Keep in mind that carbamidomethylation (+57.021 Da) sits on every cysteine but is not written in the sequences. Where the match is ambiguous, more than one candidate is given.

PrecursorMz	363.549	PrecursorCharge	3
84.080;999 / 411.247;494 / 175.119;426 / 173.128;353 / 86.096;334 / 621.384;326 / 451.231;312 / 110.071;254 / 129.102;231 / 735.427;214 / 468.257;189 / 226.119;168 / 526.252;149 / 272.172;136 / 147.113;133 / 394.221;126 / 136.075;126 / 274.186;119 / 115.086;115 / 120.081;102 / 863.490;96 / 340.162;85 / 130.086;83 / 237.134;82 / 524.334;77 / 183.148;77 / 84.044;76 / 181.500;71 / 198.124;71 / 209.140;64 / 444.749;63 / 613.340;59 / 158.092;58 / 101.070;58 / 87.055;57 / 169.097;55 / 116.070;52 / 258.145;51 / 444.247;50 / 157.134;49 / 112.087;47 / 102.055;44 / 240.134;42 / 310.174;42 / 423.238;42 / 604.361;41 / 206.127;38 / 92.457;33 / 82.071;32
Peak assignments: immonium Q-17 84.044, immonium K-17 84.080, immonium L/I 86.096, immonium N 87.055, immonium Q 101.070, immonium H 110.071, immonium R-17 112.087, y1-17 158.092, b3-17(2+) 169.097, y1 175.119, y3(2+) 206.127, HV-28 internal 209.140, b4-17(2+) 226.119, HV internal 237.134, y2 274.186, PQN internal 340.162, y3-17 394.221, y3 411.247, b4-17 451.231, b4 468.257, y4 524.334, y5-17 604.361, y5 621.384, y6 735.427, y7 863.490
Best hit: KPQNPIHVR
Posterior probability: 0.99
Mods: none | Molecular formula: C48H81N17O12 | Calculated monoisotopic mass: 1087.6251 Da | Intensity explained: 69% | Bond coverage: 7 of 8

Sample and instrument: The sample was taken from Toxoplasma gondii ME49. Conditions of this sample: strain: ME49; extract: in-gel tryptic digest. Peptides were generated by digestion with trypsin. The experiment used Orbitrap Eclipse as its mass spectrometer.